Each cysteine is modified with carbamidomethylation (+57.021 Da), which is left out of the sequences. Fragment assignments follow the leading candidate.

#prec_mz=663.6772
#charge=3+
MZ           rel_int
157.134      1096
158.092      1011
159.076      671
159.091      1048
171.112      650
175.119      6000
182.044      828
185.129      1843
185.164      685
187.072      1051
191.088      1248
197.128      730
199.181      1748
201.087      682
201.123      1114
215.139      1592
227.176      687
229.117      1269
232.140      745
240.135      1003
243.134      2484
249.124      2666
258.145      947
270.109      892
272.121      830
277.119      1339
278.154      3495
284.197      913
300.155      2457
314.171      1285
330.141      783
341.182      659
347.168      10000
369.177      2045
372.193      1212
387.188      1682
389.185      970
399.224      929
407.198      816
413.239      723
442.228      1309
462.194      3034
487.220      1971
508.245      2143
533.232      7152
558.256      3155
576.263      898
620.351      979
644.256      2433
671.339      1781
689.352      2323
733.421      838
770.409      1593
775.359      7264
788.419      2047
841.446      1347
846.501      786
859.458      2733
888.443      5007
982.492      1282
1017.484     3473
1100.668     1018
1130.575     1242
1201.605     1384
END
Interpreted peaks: internal AL-CO = 157.134, y1-NH3+ = 158.092, internal DA-CO = 159.076, internal VA = 171.112, y1+ = 175.119, internal AL = 185.129, internal DA = 187.072, internal LL-CO = 199.181, internal EA = 201.087, internal LD-CO = 201.123, internal LE-CO = 215.139, internal LL = 227.176, internal LD = 229.117, internal LE = 243.134, a2+ = 249.124, b2+ = 277.119, internal ALV = 284.197, internal LDA = 300.155, internal ALE = 314.171, y3-NH3+ = 330.141, y3+ = 347.168, b3-H2O+ = 372.193, internal DALV = 399.224, internal LDAL = 413.239, y4+ = 462.194, b4-H2O+ = 487.220, y5+ = 533.232, b5-H2O+ = 558.256, b5+ = 576.263, b6-H2O+ = 671.339, b6+ = 689.352, b7-H2O+ = 770.409, y7+ = 775.359, b7+ = 788.419, b8-H2O+ = 841.446, b8+ = 859.458, y8+ = 888.443, y9+ = 1017.484, y10+ = 1130.575, y11+ = 1201.605
Candidates, best first:
1. EFLDALVALELLEADGDR (99%)
Modifications: none
Error: -0.2 ppm
Intensity explained: 75%
From protein: Demethylspheroidene O-methyltransferase (crtF1, A0ABY3YU44)
Protein positions: 63-80
Taxon: Streptomyces rimosus
Order not shown by the fragments: E1-F2, L3-A5, L12-E13, G16-D17

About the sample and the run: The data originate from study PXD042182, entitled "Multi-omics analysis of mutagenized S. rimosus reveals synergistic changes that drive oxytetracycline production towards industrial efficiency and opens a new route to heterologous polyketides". The sample analysed here came from Streptomyces rimosus subsp. rimosus. Multi-omics comparison of wild-type Streptomyces rimosus with a classical-mutagenesis oxytetracycline hyperproducer, and a derivative in which the oxytetracycline cluster was deleted, grown in mannitol minimal medium. Label-free proteomes were taken during the oxytetracycline production phase (24 h) in biological triplicates. The runs here are MaxQuant peak-list partitions that each contain spectra from all samples. The peptides come from proteins digested with trypsin. Instrument used: Q Exactive HF. Note that fragments of known charge are reported as if singly charged.